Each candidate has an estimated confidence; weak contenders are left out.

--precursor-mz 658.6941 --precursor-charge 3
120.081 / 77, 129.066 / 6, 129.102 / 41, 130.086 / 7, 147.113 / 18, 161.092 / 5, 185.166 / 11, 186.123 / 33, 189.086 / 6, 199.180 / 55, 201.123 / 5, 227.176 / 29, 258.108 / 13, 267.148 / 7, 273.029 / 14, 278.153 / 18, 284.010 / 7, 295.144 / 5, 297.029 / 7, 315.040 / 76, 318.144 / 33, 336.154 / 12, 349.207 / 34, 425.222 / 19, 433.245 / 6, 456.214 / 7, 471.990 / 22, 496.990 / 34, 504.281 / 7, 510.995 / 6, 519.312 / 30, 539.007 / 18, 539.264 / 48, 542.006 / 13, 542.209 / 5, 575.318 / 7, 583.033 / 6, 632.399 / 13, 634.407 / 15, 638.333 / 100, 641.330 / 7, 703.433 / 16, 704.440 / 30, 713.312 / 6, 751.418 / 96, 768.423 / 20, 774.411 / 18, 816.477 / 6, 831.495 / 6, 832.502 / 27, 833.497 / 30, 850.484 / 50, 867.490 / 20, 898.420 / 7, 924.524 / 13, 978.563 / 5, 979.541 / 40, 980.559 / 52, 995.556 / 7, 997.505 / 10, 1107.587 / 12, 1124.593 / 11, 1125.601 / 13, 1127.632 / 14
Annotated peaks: y1 +K at 147.113 | y2 +M at 278.153 | y3 +F at 425.222 | y4 +N at 539.264 | y5 +V at 638.333 | y6 +L at 751.418 | y7 +V at 850.484 | y10 +GAE at 1107.587 | b2 +LL at 227.176 | b8 at 768.423 | b9 +V at 867.490 | b11 +GA at 995.556 | b12 +E at 1124.593 | y1-H2O at 129.102 | y1-NH3 at 130.086 | a2 at 199.180 | GA internal at 129.066 | GK internal at 186.123 | GAE internal at 258.108 | Imm-F at 120.081 | b12 isotope at 1125.601
Putative IDs:
1) LLGKPDSGVGAEVLVNFMK: 99%
Modified residues: none | Formula: C89H148N22O26S | Calculated monoisotopic mass: 1973.0656 Da | Backbone bonds with an ion: 11 of 18 | Source protein: Calcineurin-binding protein cabin-1 (CABIN1, Q9Y6J0) | Organism: Homo sapiens | Precursor neutral mass: 1973.060 Da

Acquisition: The origin of the sample is Homo sapiens. The protease here was trypsin. Acquired with HCD fragmentation.